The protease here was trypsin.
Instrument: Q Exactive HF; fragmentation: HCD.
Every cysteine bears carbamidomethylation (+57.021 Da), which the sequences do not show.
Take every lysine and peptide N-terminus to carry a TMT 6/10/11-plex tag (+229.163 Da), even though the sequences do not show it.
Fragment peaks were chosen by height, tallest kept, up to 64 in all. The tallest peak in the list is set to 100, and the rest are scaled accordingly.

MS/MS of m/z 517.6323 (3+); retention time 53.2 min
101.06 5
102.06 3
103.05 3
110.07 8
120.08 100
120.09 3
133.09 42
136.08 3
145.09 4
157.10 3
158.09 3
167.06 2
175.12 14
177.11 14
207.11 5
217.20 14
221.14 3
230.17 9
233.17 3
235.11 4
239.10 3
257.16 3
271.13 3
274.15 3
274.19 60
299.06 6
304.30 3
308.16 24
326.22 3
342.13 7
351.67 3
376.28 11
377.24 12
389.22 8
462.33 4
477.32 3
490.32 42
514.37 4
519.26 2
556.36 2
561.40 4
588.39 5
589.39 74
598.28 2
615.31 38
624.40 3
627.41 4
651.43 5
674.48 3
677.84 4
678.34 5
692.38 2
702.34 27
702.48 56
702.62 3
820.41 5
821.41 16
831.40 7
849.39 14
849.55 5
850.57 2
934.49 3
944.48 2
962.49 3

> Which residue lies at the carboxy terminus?
R (arginine).

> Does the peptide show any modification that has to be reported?
No, nothing to report.

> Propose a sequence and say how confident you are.
#1 FLVLFSPEDVR - 99%

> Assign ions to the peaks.
immonium F at 120.08, b3 at 589.39, y2 at 274.19, b4 at 702.48, b2 at 490.32, y5 at 615.31, y6 at 702.34, y5^2 at 308.16, y1 at 175.12, b1 at 377.24, intact tag at 230.17, y3 at 389.22, internal PED at 342.13, y7-18 at 831.40, b5 at 849.55, internal FS-28 at 207.11, a3 at 561.40, internal FS at 235.11, a2 at 462.33, y6^2 at 351.67, y1-17 at 158.09, a4 at 674.48, y2-17 at 257.16, immonium E at 102.06, y8 at 962.49, y8-18 at 944.48, y5-17 at 598.28

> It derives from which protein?
Poly [ADP-ribose] polymerase (Parp14, F1LZ05), residues 54 to 64 (other genes whose proteins hold it: 1).